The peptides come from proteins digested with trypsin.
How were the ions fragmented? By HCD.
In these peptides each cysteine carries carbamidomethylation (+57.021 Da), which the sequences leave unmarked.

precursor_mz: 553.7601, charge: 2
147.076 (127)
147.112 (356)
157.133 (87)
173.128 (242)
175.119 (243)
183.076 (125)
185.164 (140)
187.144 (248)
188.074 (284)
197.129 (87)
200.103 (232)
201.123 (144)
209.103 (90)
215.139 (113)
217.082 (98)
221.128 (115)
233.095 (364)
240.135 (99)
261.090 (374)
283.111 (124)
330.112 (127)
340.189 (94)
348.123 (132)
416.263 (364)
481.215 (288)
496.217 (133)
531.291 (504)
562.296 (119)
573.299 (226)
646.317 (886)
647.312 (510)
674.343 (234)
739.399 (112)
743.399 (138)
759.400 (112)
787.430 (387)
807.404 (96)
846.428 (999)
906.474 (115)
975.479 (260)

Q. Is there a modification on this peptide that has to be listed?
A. The answer is yes: deamidation on N5.

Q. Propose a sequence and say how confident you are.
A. MESIN[+0.9840]DQIR
Conf.: near certain, 99%

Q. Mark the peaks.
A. 173.13 = internal-SI-CO; 175.12 = y1; 201.12 = internal-SI; 217.08 = internal-ES; 233.10 = a2; 261.09 = b2; 330.11 = b3-H2O; 348.12 = b3; 416.26 = y3; 531.29 = y4; 646.32 = y5; 759.40 = y6; 846.43 = y7; 975.48 = y8

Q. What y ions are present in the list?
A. y1, y3, y4, y5, y6, y7 and y8.

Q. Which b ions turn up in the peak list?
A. b2 and b3.

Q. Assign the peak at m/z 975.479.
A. The signal at m/z 975.479 corresponds to y8, namely the last 8 residues (ESINDQIR), charge 1+.

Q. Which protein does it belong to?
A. Chromosome partition protein Smc (B9G79_17490, A0A1Z3NCN8, Bdellovibrio bacteriovorus), residues 305 to 313.